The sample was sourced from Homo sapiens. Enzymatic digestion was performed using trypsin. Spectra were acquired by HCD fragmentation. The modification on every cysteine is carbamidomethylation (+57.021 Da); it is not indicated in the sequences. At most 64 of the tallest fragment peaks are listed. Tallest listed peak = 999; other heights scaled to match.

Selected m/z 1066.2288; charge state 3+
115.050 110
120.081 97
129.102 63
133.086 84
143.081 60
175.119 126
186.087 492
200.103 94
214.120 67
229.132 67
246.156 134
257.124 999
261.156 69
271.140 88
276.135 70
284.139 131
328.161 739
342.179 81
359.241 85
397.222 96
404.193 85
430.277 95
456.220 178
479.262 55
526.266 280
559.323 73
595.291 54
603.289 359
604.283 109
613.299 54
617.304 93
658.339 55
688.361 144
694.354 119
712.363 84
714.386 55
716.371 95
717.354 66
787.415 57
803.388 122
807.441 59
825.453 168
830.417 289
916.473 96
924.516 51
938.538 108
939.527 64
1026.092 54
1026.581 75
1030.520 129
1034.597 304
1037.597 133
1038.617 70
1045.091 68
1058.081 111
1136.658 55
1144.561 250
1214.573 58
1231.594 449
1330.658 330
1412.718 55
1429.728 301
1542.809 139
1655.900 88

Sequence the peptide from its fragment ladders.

A neutral mass of 3195.665 Da follows from the precursor at m/z 1066.2288 with charge 3+.

For the y series, read from the C-terminus and start from water plus a proton (19.018):
y1 175.119: +156.101 = R
y2 246.156: +71.037 = A
y3 359.241: +113.085 = L/I
y4 430.277: +71.036 = A
y5 559.323: +129.046 = E
y6 688.361: +129.038 = E
y7 803.388: +115.027 = D
y8 916.473: +113.085 = L/I
y9 1030.520: +114.047 = N
y10 1144.561: +114.041 = N
y11 1231.594: +87.033 = S
y12 1330.658: +99.064 = V
y13 1429.728: +99.070 = V
y14 1542.809: +113.081 = L/I
y15 1655.900: +113.091 = L/I
MH+ minus the last y ion: 1540.77 = a gap that this step does not resolve

b ions in order from the N-terminus, measured from a proton (1.007):
b(n) 115.050: +114.043 = a gap consistent with N, or G + G
b(n) 186.087: +71.037 = A
b(n) 257.124: +71.037 = A
b(n) 328.161: +71.037 = A
b(n) 456.220: +128.059 = Q
b(n) 603.289: +147.069 = F
b(n) 830.417: +227.128 = a gap that may be A + R, or L/I + N, or Q + V (this step gives no order)

From b 830.417, y 1655.900 and the neutral mass: 711.36 = a gap that this step does not resolve

Combined: [114.043 Da]AAAQF[227.128 Da][711.36 Da]LLVVSNNLDEEALAR. These steps give only the mass of each gap. Read L as L or I.

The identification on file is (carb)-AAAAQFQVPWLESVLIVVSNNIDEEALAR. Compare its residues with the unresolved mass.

114.043 = (carb)-A (calculated 114.043)
227.128 = QV (calculated 227.127)
711.36 = PWLESV (calculated 711.359)
The whole peptide comes to 3195.656 Da, against 3195.665 measured.

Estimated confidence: 99%
Assignments: y1 = 175.119, y2 = 246.156, y3 = 359.241, y4 = 430.277, y5 = 559.323, y6 = 688.361, y7 = 803.388, y8 = 916.473, y9 = 1030.520, y10 = 1144.561, y11 = 1231.594, y12 = 1330.658, y13 = 1429.728, y14 = 1542.809, y15 = 1655.900, b1 = 115.050, b2 = 186.087, b3 = 257.124, b4 = 328.161, b5 = 456.220, b6 = 603.289, b8 = 830.417, y11-17 = 1214.573, a3 = 229.132, int(AA) = 143.081, int(AQ) = 200.103, int(AAA) = 214.120, int(AAQ) = 271.140, int(QF) = 276.135, int(PW) = 284.139, int(NNI) = 342.179, int(PWL) = 397.222, int(QFQ) = 404.193, int(PWLE) = 526.266, int(PWLES) = 613.299, int(PWLESV) = 712.363, imm(F) = 120.081